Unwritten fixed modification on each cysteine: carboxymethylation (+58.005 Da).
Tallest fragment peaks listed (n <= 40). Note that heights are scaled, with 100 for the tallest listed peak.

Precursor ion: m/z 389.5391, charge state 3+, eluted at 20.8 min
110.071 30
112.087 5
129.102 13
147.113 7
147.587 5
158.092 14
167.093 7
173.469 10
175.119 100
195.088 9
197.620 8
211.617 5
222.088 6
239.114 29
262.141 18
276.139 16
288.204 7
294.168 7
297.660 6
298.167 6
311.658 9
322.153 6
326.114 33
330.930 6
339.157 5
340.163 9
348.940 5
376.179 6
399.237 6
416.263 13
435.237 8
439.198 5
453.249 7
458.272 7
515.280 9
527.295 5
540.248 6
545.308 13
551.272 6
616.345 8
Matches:
1. HRQEAEQLR, 99%
Elemental formula: C47H79N19O16
Mass error: +0.2 ppm
Cleavages seen: 8 of 8
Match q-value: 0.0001
From protein: Leucine zipper putative tumor suppressor 2 (LZTS2, Q9BRK4)
Residues: 516-524
Organism: Homo sapiens
Neutral mass: 1165.595 Da
What each peak is:
110.071 immonium H
112.087 immonium R-17
147.587 b2^2
158.092 y1-17
175.119 y1
211.617 b3^2
276.139 b4^2
288.204 y2
294.168 b2
311.658 b5^2
376.179 b6^2
399.237 y3-17
416.263 y3
515.280 y8^2
527.295 y4-18
545.308 y4
551.272 b4
616.345 y5

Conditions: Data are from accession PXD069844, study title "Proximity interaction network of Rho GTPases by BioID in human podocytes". The sample derives from Homo sapiens. Conditions of this sample: material: immortalized podocytes, streptavidin pulldown; treatment: BioID bait Rac1; genotype: nucleotide-free mutant. The sample was digested using trypsin. The mass spectrometer was Orbitrap Fusion.